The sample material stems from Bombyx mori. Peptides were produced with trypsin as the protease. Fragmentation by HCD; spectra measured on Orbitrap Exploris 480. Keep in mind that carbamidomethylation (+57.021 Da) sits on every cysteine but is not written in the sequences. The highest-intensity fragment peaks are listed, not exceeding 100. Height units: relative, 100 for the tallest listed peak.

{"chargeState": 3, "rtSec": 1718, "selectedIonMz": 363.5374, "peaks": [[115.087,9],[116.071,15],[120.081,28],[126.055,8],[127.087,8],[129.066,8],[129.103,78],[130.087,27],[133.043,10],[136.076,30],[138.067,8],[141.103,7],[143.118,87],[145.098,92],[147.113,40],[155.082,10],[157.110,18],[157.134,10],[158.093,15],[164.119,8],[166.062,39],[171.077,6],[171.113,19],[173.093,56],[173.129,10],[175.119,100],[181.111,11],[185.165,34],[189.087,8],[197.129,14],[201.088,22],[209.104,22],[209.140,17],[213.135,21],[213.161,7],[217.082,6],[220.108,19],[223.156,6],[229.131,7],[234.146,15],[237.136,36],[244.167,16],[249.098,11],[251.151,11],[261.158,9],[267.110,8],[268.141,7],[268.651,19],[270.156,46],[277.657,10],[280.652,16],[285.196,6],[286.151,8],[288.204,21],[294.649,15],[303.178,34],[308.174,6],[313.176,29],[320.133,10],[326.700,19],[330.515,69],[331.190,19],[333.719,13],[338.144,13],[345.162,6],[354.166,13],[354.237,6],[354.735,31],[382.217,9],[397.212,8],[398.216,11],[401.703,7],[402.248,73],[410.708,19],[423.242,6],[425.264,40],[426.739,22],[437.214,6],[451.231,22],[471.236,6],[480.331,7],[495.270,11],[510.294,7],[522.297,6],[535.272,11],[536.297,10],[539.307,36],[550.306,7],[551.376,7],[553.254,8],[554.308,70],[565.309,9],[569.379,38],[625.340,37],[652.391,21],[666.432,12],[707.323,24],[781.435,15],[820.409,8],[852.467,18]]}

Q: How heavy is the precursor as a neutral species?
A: 1087.590 Da, found by subtracting 1.00728 from the m/z and multiplying the difference by 3.

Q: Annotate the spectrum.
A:
- y1 +R, 175.119
- y2 +Q, 303.178
- y3 +V, 402.248
- y4 +H, 539.307
- y4^2, 270.156
- y5 +L, 652.391
- y5^2, 326.700
- y6 +E, 781.435
- y7 +A, 852.467
- y7^2, 426.739
- y8^2 +H, 495.270
- y8^3, 330.515
- b2 +VH, 237.136
- b3 +A, 308.174
- b4 +E, 437.214
- b5 +L, 550.306
- y1-18, 157.110
- y1-17, 158.093
- y2-17, 286.151
- y6-18^2, 382.217
- a2, 209.140
- int(HAEL), 451.231

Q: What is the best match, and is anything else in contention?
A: VHAELHVQR, probability 0.99